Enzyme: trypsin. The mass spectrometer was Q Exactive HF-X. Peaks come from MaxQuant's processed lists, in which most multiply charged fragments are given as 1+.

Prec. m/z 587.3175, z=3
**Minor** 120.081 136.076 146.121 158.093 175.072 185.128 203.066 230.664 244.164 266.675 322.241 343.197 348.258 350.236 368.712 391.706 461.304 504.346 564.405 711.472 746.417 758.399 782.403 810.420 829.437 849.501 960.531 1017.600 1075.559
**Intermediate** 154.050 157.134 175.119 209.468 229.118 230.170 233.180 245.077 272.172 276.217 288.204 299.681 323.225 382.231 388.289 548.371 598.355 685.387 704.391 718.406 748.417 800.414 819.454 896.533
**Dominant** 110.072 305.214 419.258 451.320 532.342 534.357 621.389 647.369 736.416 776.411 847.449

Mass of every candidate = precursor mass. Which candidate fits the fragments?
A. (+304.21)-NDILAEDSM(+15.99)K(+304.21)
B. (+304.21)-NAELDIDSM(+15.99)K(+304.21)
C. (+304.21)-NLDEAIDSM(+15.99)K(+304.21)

C, that is, (+304.21)-NLDEAIDSM(+15.99)K(+304.21). Matching the b and y ions to the spectrum gives 10 for A, 10 for B and 13 for C.

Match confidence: very strong, 99%
Marked peaks:
451.320  y1
598.355  y2
299.681  y2++
685.387  y3
343.197  y3++
800.414  y4
419.258  b1
532.342  b2
647.369  b3
776.411  b4
847.449  b5
960.531  b6
1075.559  b7
534.357  y2-CH4SO
621.389  y3-CH4SO
736.416  y4-CH4SO
782.403  y4-H2O
391.706  y4-H2O++
849.501  y5-CH4SO
758.399  b4-H2O
829.437  b5-H2O
504.346  a2
748.417  a4
819.454  a5
157.134  AI-CO internal
175.072  DS-CO internal
185.128  AI internal
203.066  DS internal
229.118  LD internal
245.077  DE internal
305.214  tag ion